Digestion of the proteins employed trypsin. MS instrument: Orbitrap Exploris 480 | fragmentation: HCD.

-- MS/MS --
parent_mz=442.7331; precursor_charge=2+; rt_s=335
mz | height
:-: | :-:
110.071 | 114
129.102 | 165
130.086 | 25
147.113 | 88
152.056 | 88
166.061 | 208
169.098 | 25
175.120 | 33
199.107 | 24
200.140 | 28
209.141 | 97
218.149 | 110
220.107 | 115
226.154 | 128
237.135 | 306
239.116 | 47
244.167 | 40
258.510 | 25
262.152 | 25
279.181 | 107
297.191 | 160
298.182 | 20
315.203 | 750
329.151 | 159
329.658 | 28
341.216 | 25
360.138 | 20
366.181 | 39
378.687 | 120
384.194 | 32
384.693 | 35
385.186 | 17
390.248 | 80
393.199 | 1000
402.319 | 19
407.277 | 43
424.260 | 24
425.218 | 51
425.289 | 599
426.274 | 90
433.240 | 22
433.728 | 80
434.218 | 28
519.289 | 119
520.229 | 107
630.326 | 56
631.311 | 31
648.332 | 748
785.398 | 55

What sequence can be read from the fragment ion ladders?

Charge 2+ and m/z 442.7331 put the neutral mass of the precursor at 883.452 Da.

y ladder as read from the C-terminus, with water plus a proton (19.018) as the base:
y1 147.113: +128.095 = K
y3 390.248: +243.135 = a gap (could be D + K, or R + S, in either order)
y4 519.289: +129.041 = E
y5 648.332: +129.043 = E
y6 785.398: +137.066 = H
Last y ion to MH+: 99.06 = V

b series, N-terminal residue first, counted from a proton (1.007):
b2 237.135: +236.128 = a gap (could be H + V, in either order)
b3 366.181: +129.046 = E

Sequence with mass gaps: VHEE<243.135>K.

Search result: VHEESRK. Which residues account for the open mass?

243.135 Da is SR, whose residues add up to 243.133.
Its calculated mass is 883.451 Da, and the precursor gives 883.452.

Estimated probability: 0.99
Assignments:
393.20: y6^2+
648.33: y5
237.14: b2
129.10: y1-18
519.29: y4
110.07: imm(H)
209.14: a2
147.11: y1
433.73: precursor-18^2+
390.25: y3
630.33: y5-18
785.40: y6
366.18: b3
384.19: y6-18^2+
631.31: y5-17
434.22: precursor-17^2+
130.09: y1-17